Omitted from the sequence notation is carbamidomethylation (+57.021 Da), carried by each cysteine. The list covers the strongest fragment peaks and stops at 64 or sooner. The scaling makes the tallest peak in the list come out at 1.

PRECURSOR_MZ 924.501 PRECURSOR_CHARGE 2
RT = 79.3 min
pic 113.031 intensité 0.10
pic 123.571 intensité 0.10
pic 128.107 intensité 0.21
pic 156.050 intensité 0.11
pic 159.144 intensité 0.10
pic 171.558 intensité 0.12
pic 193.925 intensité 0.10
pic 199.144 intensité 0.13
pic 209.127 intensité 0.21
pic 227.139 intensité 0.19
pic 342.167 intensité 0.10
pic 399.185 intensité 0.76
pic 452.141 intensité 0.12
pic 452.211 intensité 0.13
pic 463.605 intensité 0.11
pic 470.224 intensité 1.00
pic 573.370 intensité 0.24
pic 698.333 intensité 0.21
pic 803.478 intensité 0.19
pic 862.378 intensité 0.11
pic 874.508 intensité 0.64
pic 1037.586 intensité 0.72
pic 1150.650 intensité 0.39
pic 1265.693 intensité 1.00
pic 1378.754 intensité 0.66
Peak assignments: 128.107 = a1; 199.144 = a2; 209.127 = b2-H2O; 227.139 = b2; 342.167 = b3; 399.185 = b4; 452.211 = b5-H2O; 470.224 = b5; 573.370 = y5; 698.333 = b7; 803.478 = y7; 874.508 = y8; 1037.586 = y9; 1150.650 = y10; 1265.693 = y11; 1378.754 = y12
Rank 1: (ac)-LADGAIDLYAMVVVLSR, probability 85%
Elemental formula: C83H138N20O25S; Calculated monoisotopic mass: 1846.9863 Da; Backbone bonds with an ion: 10 of 16; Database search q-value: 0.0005; From protein: Very long-chain specific acyl-CoA dehydrogenase, mitochondrial (ACADVL, P49748); Location: 568-584; Taxon: Homo sapiens; Residues the ladder does not order: L1-A2, M11-V12, V13-R17

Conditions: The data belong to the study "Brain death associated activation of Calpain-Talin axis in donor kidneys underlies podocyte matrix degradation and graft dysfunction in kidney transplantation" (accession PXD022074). Sample origin: Homo sapiens. Sample conditions: run type: fraction series; material: kidney cortex biopsy, pooled; fraction: gel slice 10. The digestion used trypsin. Recorded on Q Exactive HF.